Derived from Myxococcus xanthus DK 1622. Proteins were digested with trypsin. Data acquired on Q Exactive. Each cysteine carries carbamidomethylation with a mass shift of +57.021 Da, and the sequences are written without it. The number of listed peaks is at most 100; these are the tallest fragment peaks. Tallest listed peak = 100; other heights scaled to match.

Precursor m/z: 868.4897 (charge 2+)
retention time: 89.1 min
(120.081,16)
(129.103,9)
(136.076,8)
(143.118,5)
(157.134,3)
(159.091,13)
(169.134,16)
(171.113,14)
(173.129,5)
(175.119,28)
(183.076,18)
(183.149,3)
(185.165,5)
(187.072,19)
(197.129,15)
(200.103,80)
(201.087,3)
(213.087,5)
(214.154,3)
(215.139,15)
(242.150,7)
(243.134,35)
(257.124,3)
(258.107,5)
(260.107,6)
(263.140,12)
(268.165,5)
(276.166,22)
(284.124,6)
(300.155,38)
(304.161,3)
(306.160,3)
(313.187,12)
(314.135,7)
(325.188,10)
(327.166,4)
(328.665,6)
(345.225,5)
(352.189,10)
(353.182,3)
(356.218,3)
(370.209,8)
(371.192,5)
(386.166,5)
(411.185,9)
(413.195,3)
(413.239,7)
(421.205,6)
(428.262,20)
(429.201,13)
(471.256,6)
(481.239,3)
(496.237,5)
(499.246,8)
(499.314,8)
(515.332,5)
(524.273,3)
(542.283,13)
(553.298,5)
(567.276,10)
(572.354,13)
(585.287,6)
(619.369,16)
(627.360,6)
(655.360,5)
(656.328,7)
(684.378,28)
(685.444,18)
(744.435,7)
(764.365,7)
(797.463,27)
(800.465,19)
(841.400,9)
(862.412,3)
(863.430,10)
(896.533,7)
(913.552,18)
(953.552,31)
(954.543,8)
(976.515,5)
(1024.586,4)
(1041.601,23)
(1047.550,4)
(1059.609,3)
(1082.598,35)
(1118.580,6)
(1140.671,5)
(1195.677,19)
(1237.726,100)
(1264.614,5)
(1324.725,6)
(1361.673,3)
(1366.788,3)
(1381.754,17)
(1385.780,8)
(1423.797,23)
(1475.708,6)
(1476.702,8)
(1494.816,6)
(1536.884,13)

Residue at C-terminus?
Residue: arginine (R).

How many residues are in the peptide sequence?
17 residues in total.

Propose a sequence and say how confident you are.
AQLGEPVQLDLGGLGIR (secure, 99%)

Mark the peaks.
1237.726 y12+
200.103 b2+
300.155 LGE internal
175.119 y1+
1423.797 y14+
1041.601 y10+
800.465 y8+
913.552 y9+
183.076 b2-NH3+
685.444 y7+
619.369 y12++
1536.884 y15+
572.354 y6+
313.187 b3+
325.188 PVQ internal
499.246 b5+
370.209 b4+
896.533 y9-NH3+
284.124 GEP internal
471.256 a5+
345.225 y3+
1140.671 y11+
553.298 PVQLD internal
515.332 y5+
1024.586 y10-NH3+
481.239 b5-H2O+
353.182 b4-NH3+
1366.788 y13+

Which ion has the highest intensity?
The m/z 1237.726 peak is y12+, meaning the last 12 residues (PVQLDLGGLGIR), charge 1+.